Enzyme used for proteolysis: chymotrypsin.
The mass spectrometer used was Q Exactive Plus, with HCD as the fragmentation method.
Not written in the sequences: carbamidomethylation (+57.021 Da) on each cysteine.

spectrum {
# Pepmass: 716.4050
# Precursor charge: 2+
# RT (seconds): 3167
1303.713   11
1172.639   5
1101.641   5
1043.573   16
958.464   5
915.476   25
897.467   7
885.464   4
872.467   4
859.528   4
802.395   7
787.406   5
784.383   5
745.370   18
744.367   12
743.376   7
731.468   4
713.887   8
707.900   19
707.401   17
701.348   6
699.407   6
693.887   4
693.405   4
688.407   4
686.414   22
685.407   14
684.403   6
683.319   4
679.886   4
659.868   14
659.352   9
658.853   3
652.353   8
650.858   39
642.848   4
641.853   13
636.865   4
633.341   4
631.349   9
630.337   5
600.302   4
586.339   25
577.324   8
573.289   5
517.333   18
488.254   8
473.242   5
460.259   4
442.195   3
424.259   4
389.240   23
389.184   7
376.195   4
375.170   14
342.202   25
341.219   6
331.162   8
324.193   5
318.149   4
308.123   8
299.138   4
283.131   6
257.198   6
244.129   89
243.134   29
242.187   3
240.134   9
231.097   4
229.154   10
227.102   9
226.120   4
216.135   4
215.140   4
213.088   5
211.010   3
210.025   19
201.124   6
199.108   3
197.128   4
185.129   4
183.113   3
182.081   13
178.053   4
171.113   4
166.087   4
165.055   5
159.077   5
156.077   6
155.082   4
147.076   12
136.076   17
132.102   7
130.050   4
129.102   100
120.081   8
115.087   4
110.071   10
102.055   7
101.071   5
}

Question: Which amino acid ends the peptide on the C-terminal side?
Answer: L/I (leucine or isoleucine).

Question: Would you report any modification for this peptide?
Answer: No.

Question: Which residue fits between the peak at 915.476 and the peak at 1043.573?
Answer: Gap: 128.097 | Match: lysine (K) | Residue mass: 128.095

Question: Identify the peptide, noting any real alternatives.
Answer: KSDELQTIKKEL (high, 99%)

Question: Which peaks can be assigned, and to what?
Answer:
* 650.858 = b11++
* 243.134 = y2-H2O
* 586.339 = b10++
* 915.476 = b8
* 389.240 = y3
* 707.900 = parent-NH3++
* 517.333 = y4
* 707.401 = parent-H2O++
* 1043.573 = b9
* 641.853 = b11-H2O++
* 1303.713 = y11
* 331.162 = b3
* 132.102 = y1
* 802.395 = b7
* 102.055 = imm E
* 897.467 = b8-H2O
* 701.348 = b6
* 573.289 = b5
* 101.071 = imm Q
* 784.383 = b7-H2O
* 216.135 = b2
* 731.468 = y6
* 859.528 = y7
* 442.195 = b4-H2O
* 199.108 = b2-NH3